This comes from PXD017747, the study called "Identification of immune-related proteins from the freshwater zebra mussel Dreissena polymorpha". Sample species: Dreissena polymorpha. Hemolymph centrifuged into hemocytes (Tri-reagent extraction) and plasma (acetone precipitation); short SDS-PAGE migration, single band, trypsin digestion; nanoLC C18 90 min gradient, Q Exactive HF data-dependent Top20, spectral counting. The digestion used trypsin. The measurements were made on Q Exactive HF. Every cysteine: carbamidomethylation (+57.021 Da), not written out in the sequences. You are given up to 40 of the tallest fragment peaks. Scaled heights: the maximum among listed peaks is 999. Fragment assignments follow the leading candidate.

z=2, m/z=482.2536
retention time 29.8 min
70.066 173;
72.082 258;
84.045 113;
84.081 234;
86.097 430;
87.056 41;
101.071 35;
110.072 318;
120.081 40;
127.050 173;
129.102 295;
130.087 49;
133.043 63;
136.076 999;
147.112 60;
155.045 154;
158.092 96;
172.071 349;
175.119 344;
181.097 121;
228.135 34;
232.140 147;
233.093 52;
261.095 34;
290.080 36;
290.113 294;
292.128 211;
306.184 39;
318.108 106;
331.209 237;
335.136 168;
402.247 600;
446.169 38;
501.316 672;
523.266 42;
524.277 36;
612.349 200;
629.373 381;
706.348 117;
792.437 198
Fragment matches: y1 +R 175.12, y3 +GV 331.21, y4 +A 402.25, y5 +V 501.32, y6 +Q 629.37, y7 +Y 792.44, b2 +GN 172.07, b3 +Y 335.14, y1-NH3 158.09, y6-NH3 612.35, b2-NH3 155.05, b3-NH3 318.11, b4-NH3 446.17, int QV 228.14, int YQ 292.13, imm(V) 72.08, imm(Q-NH3) 84.05, imm(N) 87.06, imm(Q) 101.07, imm(Y) 136.08
Leading candidate: GNYQVAGVR, probability 0.99
Chemical formula: C41H66N14O13
Monoisotopic mass: 962.4934 Da
Bonds covered: 6 of 8
Measured neutral mass: 962.493 Da
Residues the ladder does not order: G1-N2, G7-V8